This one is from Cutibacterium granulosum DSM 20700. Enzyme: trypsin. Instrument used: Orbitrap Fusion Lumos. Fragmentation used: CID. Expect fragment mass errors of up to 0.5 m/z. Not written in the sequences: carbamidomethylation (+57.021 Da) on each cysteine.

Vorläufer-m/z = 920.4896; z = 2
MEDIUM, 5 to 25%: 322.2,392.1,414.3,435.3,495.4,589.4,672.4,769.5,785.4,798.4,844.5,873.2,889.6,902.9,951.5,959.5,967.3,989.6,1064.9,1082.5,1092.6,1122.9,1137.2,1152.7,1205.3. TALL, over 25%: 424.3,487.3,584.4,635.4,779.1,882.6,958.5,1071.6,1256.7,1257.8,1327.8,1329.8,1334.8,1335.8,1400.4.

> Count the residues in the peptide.
Residues: 17.

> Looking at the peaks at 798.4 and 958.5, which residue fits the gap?
The spacing of 160.1 matches cysteine (C) with carbamidomethylation, whose residue mass is 160.0.

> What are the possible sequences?
IAVTGAAGQICYSLLFR
Estimated probability: 90%

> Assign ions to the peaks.
1256.7 y10
1071.6 y8
958.5 y7
1257.8 y10+i
635.4 y5
779.1 y14^2
1327.8 y11
882.6 b10
584.4 b7
424.3 b5-H2O
798.4 y6
959.5 y7+i
769.5 b9
322.2 y2
414.3 a5
435.3 y3
495.4 b6-H2O